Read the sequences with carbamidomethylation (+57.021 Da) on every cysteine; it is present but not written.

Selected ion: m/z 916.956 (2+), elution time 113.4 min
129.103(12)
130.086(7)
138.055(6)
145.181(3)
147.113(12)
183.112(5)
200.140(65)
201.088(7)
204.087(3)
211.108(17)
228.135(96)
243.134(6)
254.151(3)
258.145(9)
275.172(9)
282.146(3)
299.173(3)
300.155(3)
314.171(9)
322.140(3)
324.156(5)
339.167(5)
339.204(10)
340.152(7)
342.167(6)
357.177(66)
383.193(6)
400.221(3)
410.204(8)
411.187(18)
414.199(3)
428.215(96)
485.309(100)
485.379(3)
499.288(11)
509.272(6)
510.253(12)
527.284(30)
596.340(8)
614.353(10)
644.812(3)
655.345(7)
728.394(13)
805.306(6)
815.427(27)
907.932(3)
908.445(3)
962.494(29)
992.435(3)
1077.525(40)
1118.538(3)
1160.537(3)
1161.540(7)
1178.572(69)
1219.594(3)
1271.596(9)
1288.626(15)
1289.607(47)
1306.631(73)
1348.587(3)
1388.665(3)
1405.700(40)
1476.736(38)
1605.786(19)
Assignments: 147.113 y1 | 275.172 y2 | 485.309 y4 | 614.353 y5 | 728.394 y6 | 815.427 y7 | 962.494 y8 | 1077.525 y9 | 1178.572 y10 | 1306.631 y11 | 1405.700 y12 | 1476.736 y13 | 1605.786 y14 | 228.135 b2 | 357.177 b3 | 428.215 b4 | 527.284 b5 | 655.345 b6 | 129.103 y1-H2O | 130.086 y1-NH3 | 258.145 y2-NH3 | 596.340 y5-H2O | 1161.540 y10-NH3 | 1288.626 y11-H2O | 1289.607 y11-NH3 | 644.812 y11-H2O++ | 1388.665 y12-NH3 | 211.108 b2-NH3 | 339.167 b3-H2O | 340.152 b3-NH3 | 410.204 b4-H2O | 411.187 b4-NH3 | 509.272 b5-H2O | 510.253 b5-NH3 | 200.140 a2 | 400.221 a4 | 499.288 a5 | 908.445 precursor-NH3++ | 201.088 int. EA | 243.134 int. LE | 282.146 int. EAV-H2O | 299.173 int. AVQ | 300.155 int. EAV | 314.171 int. LEA | 339.204 int. PLQ
Hits: {"NLEAVQTDFSNEPLQK": "confident"}
Calculated mass: 1831.8952 Da
Bond coverage: 13 of 15
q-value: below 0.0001
Protein match: Guanine nucleotide-exchange factor SEC12 (Preb, Q9WUQ2)
Taxon: Mus musculus
Precursor neutral mass: 1831.897 Da
Stretches of unproven order: N1-L2, P13-L14

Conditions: The sample was sourced from Mus musculus. The sample: material: primary hepatocytes; genotype: liver-specific Cluh knockout. Digestion of the proteins employed trypsin. Instrument: Q Exactive (fragmentation by HCD).